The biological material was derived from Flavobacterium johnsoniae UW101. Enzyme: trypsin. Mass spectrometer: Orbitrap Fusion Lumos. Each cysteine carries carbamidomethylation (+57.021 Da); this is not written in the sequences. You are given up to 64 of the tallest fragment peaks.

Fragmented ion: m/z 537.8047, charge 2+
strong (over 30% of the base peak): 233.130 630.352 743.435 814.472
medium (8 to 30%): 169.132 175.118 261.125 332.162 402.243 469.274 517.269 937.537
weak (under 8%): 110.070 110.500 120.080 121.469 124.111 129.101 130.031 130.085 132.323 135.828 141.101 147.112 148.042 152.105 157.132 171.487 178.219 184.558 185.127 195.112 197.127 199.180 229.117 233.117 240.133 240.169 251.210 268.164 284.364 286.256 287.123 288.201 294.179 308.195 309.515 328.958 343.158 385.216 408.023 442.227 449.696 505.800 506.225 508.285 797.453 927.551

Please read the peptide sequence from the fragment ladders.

The precursor ion at m/z 537.8047 carries charge 2+, so its neutral mass is 1073.595 Da.

Beginning at water plus a proton (19.018), read the y ions from the C-terminus:
y1 175.118: +156.100 = R
y2 288.201: +113.083 = L/I
y3 402.243: +114.042 = N
y4 517.269: +115.026 = D
y5 630.352: +113.083 = L/I
y6 743.435: +113.083 = L/I
y7 814.472: +71.037 = A
y8 927.551: +113.079 = L/I
From the last y ion to the whole peptide (MH+): 147.05 = M(+15.99)

Beginning at a proton (1.007), read the b ions from the N-terminus:
b2 261.125: +260.118 = possibly L/I + M(+15.99), or P + Y
b3 332.162: +71.037 = A

Match = M(ox)IAILDNLR, mass (calc.) = 1073.590 Da. The mass differences alone cannot distinguish L from I.

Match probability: 90%
Fragment annotation: 157.132 (IA-CO internal); 175.118 (y1); 185.127 (IA internal); 197.127 (b2-CH4SO); 229.117 (LD internal); 233.130 (a2); 261.125 (b2); 268.164 (b3-CH4SO); 288.201 (y2); 332.162 (b3); 343.158 (LDN internal); 385.216 (y3-NH3); 402.243 (y3); 505.800 (prec-CH4SO^2); 517.269 (y4); 630.352 (y5); 743.435 (y6); 797.453 (y7-NH3); 814.472 (y7); 927.551 (y8)